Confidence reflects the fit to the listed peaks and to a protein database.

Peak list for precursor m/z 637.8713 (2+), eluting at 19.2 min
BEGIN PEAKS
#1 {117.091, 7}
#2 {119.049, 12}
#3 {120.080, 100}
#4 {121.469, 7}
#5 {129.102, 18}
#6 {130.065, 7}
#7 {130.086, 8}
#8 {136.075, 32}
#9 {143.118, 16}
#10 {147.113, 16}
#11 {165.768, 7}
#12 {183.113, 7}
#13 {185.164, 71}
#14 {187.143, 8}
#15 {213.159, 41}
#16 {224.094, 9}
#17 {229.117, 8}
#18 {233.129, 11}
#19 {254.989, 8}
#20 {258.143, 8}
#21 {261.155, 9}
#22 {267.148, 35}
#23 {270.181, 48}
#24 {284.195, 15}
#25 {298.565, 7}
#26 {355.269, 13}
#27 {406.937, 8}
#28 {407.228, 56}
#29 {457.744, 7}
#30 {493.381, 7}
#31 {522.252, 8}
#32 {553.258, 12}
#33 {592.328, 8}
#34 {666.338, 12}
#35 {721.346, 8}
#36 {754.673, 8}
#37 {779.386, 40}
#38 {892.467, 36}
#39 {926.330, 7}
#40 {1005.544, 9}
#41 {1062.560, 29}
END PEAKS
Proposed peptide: VLGILGSLDPYK
Assignment confidence: 0.99
Molecular formula: C60H99N13O17 | Monoisotopic mass: 1273.7282 Da | Error: -0.1 ppm | Bond coverage: 7 of 11 | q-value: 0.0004 | Protein: Serine/threonine-protein kinase tor (tor, Q86C65) | Location: 773-784 | Organism: Dictyostelium discoideum | Measured neutral mass: 1273.728 Da | Residues whose order the peaks leave open: V1-L2, G6-L8, P10-Y11
Annotation:
* 147.113 = y1
* 407.228 = y3
* 522.252 = y4
* 779.386 = y7
* 892.467 = y8
* 1005.544 = y9
* 1062.560 = y10
* 213.159 = b2
* 270.181 = b3
* 129.102 = y1-H2O
* 130.086 = y1-NH3
* 185.164 = a2
* 229.117 = internal LD
* 258.143 = internal LGS
* 284.195 = internal LGI
* 136.075 = imm Y

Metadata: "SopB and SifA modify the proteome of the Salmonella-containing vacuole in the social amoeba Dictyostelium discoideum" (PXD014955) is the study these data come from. The study's record names Dictyostelium discoideum and Salmonella enterica subsp. enterica serovar Typhimurium str. 14028S. Experimental condition: fraction: gel slice 3. Proteolytic enzyme: trypsin. The peptide ions were fragmented by HCD; the mass spectrometer was Q Exactive.